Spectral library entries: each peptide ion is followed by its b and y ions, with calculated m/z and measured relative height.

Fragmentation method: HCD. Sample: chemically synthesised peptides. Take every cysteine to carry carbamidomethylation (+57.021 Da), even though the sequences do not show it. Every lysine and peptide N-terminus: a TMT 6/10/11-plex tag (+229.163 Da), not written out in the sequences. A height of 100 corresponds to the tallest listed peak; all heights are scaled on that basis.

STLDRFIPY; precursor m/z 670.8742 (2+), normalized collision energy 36
182.081	2	y(1)+
279.134	100	y(2)+
317.202	12	b(1)+
392.218	2	y(3)+
401.735	78	b(5)++
418.250	11	b(2)+
475.269	43	b(6)++
531.334	24	b(3)+
531.811	41	b(7)++
580.337	10	b(8)++
646.361	57	b(4)+
695.388	50	y(5)+
802.462	5	b(5)+
810.414	3	y(6)+
923.499	8	y(7)+
949.530	9	b(6)+
1024.546	17	y(8)+
1062.615	18	b(7)+

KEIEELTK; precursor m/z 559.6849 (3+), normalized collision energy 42
358.739	100	b(2)++
376.276	37	y(1)+
415.281	18	b(3)++
477.323	53	y(2)+
479.802	56	b(4)++
544.324	92	b(5)++
590.407	37	y(3)+
600.866	25	b(6)++
651.389	17	b(7)++
719.450	16	y(4)+
848.493	23	y(5)+
958.597	15	b(4)+
961.577	27	y(6)+
1087.640	17	b(5)+

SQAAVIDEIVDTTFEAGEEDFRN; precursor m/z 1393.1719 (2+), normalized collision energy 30
436.230	87	y(3)+
445.261	17	b(2)+
516.298	26	b(3)+
551.257	11	y(4)+
587.335	52	b(4)+
680.300	16	y(5)+
686.403	65	b(5)+
799.488	47	b(6)+
866.364	11	y(7)+
914.514	100	b(7)+
937.401	42	y(8)+
1043.557	45	b(8)+
1156.641	47	b(9)+
1255.710	33	b(10)+
1314.560	16	y(11)+
1327.145	27	b(22)++
1370.736	70	b(11)+
1415.607	77	y(12)+
1471.784	14	b(12)+
1530.634	22	y(13)+
1871.829	18	y(16)+

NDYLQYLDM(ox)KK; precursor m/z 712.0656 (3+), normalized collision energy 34
344.213	27	b(1)+
367.270	13	y(2)++
376.276	47	y(1)+
440.788	100	y(3)++
459.240	100	b(2)+
498.302	13	y(4)++
554.844	13	y(5)++
622.303	47	b(3)+
636.375	7	y(6)++
700.405	7	y(7)++
733.534	7	y(2)+
735.387	40	b(4)+
756.947	7	y(8)++
838.478	27	y(9)++
863.446	47	b(5)+
879.960	7	b(10)++
895.992	7	y(10)++
1026.509	20	b(6)+
1139.593	7	b(7)+
1254.620	47	b(8)+

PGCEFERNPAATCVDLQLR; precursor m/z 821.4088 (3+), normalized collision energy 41
175.119	62	y(1)+
288.203	15	y(2)+
384.244	13	b(2)+
416.262	8	y(3)+
529.346	100	y(4)+
544.275	15	b(3)+
553.269	10	b(7)++
610.290	17	b(8)++
673.318	30	b(4)+
694.335	12	b(10)++
729.854	14	b(11)++
743.441	12	y(6)+
780.377	9	b(12)++
820.386	16	b(5)+
860.393	12	b(13)++
903.472	11	y(7)+
949.429	16	b(6)+
967.440	31	b(15)++
1004.519	13	y(8)+
1075.556	22	y(9)+
1243.646	25	y(11)+

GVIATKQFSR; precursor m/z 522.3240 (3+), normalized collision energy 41
175.119	100	y(1)+
262.151	7	y(2)+
287.192	18	b(1)+
386.260	45	b(2)+
409.219	7	y(3)+
447.772	2	y(5)++
498.295	4	y(6)++
499.344	30	b(3)+
514.847	37	b(6)++
533.814	7	y(7)++
537.278	6	y(4)+
570.381	21	b(4)+
578.876	26	b(7)++
590.356	12	y(8)++
639.890	5	y(9)++
652.411	3	b(8)++
671.429	10	b(5)+
894.536	3	y(5)+
995.584	6	y(6)+
1066.621	12	y(7)+
1179.705	10	y(8)+

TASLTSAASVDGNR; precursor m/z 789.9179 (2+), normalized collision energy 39
175.119	19	y(1)+
331.218	17	b(1)+
346.183	86	y(3)+
402.255	13	b(2)+
461.210	24	y(4)+
489.287	15	b(3)+
560.279	2	y(5)+
602.371	10	b(4)+
703.419	10	b(5)+
790.451	100	b(6)+
861.488	10	b(7)+
932.525	9	b(8)+
977.465	6	y(10)+
1019.557	6	b(9)+
1177.581	4	y(12)+
1233.652	8	b(11)+
1248.618	5	y(13)+
1404.717	3	b(13)+

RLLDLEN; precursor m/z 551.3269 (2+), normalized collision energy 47
133.061	17	y(1)+
364.237	100	b(4)++
386.271	8	b(1)+
420.779	3	b(5)++
485.300	3	b(6)++
499.355	2	b(2)+
612.439	5	b(3)+
727.466	21	b(4)+
840.550	2	b(5)+